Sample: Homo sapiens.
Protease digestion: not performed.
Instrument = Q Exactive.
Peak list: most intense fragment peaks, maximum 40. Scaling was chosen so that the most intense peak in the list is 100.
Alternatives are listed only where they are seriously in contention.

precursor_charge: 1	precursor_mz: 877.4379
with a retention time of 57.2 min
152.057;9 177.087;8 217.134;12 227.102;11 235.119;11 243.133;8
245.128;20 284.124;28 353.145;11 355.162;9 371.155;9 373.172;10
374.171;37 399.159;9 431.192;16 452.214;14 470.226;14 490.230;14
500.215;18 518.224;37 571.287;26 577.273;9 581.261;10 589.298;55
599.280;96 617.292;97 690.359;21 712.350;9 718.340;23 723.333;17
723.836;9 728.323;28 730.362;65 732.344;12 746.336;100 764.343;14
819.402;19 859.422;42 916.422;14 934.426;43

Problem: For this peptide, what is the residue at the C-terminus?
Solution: The residue is leucine or isoleucine (L/I).

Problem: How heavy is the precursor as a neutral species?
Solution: 876.431 Da, obtained as 1 × (m/z − 1.00728).

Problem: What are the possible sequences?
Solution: {"FPEGSVEL": 0.99}

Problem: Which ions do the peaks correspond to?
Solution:
ion	m/z
a2	217.134
int. PE	227.102
y2-H2O	243.133
b2	245.128
int. PEG	284.124
int. PEGS	371.155
int. EGSV	373.172
b3	374.171
b4	431.192
int. PEGSV	470.226
a5	490.230
b5-H2O	500.215
b5	518.224
a6	589.298
b6-H2O	599.280
b6	617.292
y7-H2O	712.350
a7	718.340
b7-H2O	728.323
y7	730.362
b7	746.336
precursor-H2O	859.422

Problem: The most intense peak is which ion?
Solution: What appears at m/z 746.336 is b7, namely the first 7 residues (FPEGSVE), charge 1+.

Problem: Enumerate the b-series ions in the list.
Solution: b2, b3, b4, b5, b6 and b7.

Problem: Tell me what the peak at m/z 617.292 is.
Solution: The ion b6 accounts for m/z 617.292: the first 6 residues (FPEGSV), charge 1+.